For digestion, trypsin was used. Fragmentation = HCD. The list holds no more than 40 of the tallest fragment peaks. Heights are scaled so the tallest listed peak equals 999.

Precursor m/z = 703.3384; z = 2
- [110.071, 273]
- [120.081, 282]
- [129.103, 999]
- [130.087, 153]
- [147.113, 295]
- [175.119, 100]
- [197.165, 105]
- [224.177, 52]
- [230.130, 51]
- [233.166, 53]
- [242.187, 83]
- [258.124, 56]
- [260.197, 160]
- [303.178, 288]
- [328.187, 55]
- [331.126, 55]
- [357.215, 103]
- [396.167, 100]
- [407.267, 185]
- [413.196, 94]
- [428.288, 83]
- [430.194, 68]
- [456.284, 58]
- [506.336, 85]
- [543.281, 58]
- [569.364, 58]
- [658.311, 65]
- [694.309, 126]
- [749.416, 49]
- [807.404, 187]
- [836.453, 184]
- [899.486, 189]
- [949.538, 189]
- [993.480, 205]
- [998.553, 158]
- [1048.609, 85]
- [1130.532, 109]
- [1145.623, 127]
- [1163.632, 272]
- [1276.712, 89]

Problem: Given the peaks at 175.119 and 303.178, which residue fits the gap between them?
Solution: It works out to 128.059, which fits glutamine (Q) (residue mass 128.059).

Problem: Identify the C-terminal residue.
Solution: R, arginine.

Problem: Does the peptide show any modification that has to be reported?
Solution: Modifications to report: none.

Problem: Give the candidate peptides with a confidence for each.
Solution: {"QFHWLFEDQR": "very strong"}

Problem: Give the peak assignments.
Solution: 110.071 H immonium; 120.081 F immonium; 175.119 y1; 258.124 b2-H2O; 303.178 y2; 396.167 b3-NH3; 413.196 b3; 694.309 y5; 807.404 y6; 993.480 y7; 1130.532 y8
Another precursor seems to contribute: KLDVLSNEVFIK, charge 2, m/z 702.91; its peaks: 147.113 y1; 242.187 b2; 260.197 y2; 357.215 b3; 407.267 y3; 456.284 b4; 506.336 y4; 569.364 b5; 749.416 y6; 836.453 y7; 899.486 b8; 949.538 y8; 998.553 b9; 1048.609 y9; 1145.623 b10; 1163.632 y10; 1276.712 y11